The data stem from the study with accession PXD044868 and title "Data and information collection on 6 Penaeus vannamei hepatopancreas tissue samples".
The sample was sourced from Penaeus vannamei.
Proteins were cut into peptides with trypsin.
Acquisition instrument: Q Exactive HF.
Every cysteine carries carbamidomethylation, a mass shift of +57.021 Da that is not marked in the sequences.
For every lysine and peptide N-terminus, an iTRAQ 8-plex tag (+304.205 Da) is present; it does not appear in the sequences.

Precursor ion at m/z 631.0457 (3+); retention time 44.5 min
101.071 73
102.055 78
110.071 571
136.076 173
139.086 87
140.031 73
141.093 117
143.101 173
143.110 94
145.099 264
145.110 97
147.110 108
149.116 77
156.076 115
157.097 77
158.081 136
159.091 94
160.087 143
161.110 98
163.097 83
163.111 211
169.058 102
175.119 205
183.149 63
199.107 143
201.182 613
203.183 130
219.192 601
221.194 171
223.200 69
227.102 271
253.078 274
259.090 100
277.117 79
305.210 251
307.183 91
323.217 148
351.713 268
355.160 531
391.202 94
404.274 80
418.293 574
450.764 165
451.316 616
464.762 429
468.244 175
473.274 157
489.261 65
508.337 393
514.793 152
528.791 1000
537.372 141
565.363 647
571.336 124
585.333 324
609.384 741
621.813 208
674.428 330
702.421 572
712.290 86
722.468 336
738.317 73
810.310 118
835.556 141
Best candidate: LFHPEQLITGK (confident)
Mods: only the fixed ones | Elemental formula: C74[13C]14H143N21[15N]2O22 | Calculated monoisotopic mass: 1890.1188 Da | Matched intensity: 58% | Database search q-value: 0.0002 | Residues the ladder does not order: P4-E5
Assignments:
101.071,imm Q
102.055,imm E
110.071,imm H
199.107,internal-PE-28
227.102,internal-PE
305.210,cleaved tag
351.713,b3(2+)
355.160,internal-PEQ
418.293,b1
451.316,y1
464.762,b5(2+)
468.244,internal-PEQL
508.337,y2
528.791,b6(2+)
537.372,a2
565.363,b2
585.333,b7(2+)
609.384,y3
674.428,a3
702.421,b3
722.468,y4
835.556,y5